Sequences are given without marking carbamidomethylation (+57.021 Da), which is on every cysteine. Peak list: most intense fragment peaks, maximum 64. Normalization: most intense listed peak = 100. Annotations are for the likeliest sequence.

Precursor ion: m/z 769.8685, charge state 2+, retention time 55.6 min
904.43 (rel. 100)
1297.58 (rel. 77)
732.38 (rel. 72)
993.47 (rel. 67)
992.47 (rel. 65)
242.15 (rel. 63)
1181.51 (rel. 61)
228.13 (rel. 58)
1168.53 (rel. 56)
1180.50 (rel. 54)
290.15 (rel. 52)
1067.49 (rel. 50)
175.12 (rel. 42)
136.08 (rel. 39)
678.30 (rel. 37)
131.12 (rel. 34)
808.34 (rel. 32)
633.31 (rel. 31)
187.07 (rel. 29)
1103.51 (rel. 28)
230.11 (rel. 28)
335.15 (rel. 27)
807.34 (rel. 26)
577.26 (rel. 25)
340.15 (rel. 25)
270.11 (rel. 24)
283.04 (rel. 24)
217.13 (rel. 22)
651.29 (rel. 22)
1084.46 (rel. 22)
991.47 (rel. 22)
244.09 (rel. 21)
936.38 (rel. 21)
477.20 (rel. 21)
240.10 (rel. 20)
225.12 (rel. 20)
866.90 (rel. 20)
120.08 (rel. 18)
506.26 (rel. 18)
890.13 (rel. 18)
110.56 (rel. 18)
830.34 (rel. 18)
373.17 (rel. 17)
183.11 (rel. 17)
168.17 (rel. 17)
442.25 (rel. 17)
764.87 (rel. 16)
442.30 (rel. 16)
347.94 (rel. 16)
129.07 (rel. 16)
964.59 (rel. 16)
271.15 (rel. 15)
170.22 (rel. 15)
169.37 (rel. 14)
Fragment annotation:
y1 +R 175.12
y2 +C 335.15
y5 +QGI 633.31
y6 +V 732.38
y8 +GD 904.43
y9 +Y 1067.49
y10 +T 1168.53
y11 +E 1297.58
b2 +IQ 242.15
b7 807.34
b2-NH3 225.12
immonium Y 136.08
Sequence: IQETYGDVQGICR, confident
Mods: only the fixed ones | Molecular formula: C64H103N19O23S | Precursor error: +1.9 ppm | Intensity explained: 35% | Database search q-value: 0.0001 | Organism: Sparus aurata

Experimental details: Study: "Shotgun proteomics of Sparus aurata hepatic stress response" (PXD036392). The sample is from Sparus aurata. Proteins were subjected to digestion with trypsin. Instrument used: Q Exactive.